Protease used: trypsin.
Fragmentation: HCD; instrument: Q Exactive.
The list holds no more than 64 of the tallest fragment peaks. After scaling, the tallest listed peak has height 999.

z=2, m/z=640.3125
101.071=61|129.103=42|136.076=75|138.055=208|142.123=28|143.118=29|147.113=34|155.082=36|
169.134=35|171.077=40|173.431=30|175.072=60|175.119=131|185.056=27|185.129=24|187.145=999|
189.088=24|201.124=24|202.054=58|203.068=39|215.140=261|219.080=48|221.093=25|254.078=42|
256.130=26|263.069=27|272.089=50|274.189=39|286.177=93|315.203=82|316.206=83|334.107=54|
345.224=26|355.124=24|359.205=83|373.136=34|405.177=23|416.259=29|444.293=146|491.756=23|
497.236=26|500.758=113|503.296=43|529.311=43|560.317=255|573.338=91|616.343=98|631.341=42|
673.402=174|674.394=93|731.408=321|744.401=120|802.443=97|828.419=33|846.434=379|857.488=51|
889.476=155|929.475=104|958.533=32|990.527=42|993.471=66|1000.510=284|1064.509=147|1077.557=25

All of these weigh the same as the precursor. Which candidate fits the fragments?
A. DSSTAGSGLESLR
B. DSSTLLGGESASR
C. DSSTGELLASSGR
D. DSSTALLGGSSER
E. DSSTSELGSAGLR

DSSTSELGSAGLR, option E.

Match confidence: 99%
Peak identities:
  560.32 y6
  673.40 y7
  889.48 y9
  175.12 y1
  802.44 y8
  175.07 a2
  272.09 b3-H2O
  503.30 y5
  990.53 y10
  203.07 b2
  373.14 b4-H2O
  416.26 y4
  185.06 b2-H2O
  345.22 y3
  1077.56 y11